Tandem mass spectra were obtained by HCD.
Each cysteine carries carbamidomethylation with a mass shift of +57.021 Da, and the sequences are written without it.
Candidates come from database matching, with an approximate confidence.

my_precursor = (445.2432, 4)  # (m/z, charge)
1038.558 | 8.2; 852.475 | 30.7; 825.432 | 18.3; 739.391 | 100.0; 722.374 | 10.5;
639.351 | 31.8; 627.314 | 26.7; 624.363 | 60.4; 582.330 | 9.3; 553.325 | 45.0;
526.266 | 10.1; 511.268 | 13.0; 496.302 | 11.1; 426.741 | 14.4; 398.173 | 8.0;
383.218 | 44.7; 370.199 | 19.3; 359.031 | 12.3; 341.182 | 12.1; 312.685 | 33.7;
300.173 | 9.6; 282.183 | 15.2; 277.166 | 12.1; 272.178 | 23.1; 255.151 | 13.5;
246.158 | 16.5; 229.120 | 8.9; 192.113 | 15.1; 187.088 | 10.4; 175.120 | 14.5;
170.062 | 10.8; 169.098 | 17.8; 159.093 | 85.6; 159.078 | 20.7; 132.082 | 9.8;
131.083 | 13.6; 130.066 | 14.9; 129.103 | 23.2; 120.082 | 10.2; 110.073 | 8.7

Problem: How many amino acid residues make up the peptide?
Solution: It has 17 residues.

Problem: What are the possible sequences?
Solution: TGGDKPAIWLDAGIHAR
Est. probability: 99%
Next best: none

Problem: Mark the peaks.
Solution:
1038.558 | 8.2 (y_9); 852.475 | 30.7 (y_8); 825.432 | 18.3 (none); 739.391 | 100.0 (y_7); 722.374 | 10.5 (none);
639.351 | 31.8 (none); 627.314 | 26.7 (b_7); 624.363 | 60.4 (y_6); 582.330 | 9.3 (none); 553.325 | 45.0 (y_5);
526.266 | 10.1 (none); 511.268 | 13.0 (y_9-NH3^2); 496.302 | 11.1 (y_4); 426.741 | 14.4 (y_8^2); 398.173 | 8.0 (none);
383.218 | 44.7 (y_3); 370.199 | 19.3 (y_7^2); 359.031 | 12.3 (none); 341.182 | 12.1 (internal-DKP); 312.685 | 33.7 (y_6^2);
300.173 | 9.6 (internal-IW); 282.183 | 15.2 (internal-PAI); 277.166 | 12.1 (y_5^2); 272.178 | 23.1 (internal-IW-CO); 255.151 | 13.5 (none);
246.158 | 16.5 (y_2); 229.120 | 8.9 (internal-LD); 192.113 | 15.1 (y_3^2); 187.088 | 10.4 (none); 175.120 | 14.5 (y_1);
170.062 | 10.8 (none); 169.098 | 17.8 (internal-PA); 159.093 | 85.6 (imm. W); 159.078 | 20.7 (b_2); 132.082 | 9.8 (none);
131.083 | 13.6 (a_2); 130.066 | 14.9 (none); 129.103 | 23.2 (none); 120.082 | 10.2 (none); 110.073 | 8.7 (imm. H)

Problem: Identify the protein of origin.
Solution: Carboxypeptidase A2 (CPA2, P48052), residues 165 to 181.

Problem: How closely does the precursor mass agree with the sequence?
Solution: m/z calculated: 445.2391. Resulting error: +9.3 ppm.

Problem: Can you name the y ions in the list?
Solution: y1, y2, y3, y4, y5, y6, y7, y8 and y9.

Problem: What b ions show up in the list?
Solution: b2 and b7.